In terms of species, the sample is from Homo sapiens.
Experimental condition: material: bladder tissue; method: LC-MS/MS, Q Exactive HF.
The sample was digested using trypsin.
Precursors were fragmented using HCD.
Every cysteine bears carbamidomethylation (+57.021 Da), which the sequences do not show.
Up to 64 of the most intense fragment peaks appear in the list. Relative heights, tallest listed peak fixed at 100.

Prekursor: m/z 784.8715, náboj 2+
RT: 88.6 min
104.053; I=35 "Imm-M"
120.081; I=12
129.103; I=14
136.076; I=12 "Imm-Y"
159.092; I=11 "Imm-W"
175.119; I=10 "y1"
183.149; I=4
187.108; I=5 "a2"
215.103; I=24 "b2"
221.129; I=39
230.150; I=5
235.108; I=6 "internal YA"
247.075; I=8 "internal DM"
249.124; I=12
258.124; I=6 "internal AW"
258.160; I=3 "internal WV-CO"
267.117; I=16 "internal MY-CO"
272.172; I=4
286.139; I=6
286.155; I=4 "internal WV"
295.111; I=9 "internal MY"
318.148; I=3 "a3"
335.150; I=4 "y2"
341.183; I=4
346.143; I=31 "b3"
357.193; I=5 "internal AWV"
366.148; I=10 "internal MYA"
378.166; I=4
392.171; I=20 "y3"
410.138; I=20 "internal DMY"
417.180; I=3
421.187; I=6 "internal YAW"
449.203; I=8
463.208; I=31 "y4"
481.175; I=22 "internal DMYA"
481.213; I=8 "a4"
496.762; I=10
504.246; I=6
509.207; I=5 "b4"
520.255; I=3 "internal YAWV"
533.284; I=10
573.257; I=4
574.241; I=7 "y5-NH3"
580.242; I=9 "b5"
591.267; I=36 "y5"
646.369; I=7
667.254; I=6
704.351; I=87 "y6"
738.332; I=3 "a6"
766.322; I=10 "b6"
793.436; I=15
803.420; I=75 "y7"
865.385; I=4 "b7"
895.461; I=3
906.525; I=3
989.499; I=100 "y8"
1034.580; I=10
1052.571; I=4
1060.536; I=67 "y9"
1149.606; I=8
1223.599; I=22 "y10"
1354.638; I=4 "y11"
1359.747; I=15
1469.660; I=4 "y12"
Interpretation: VDMYAWVLQAGCR
Match probability: 0.99
Modified residues: only the fixed ones | Elemental formula: C69H105N19O19S2 | Monoisotopic mass: 1567.7276 Da | Precursor mass error: +0.6 ppm | Cleavages seen: 12 of 12 | From protein: 1-phosphatidylinositol 4,5-bisphosphate phosphodiesterase eta-2 (PLCH2, O75038) | Position in protein: 356-368 | Species: Homo sapiens | Precursor neutral mass: 1567.728 Da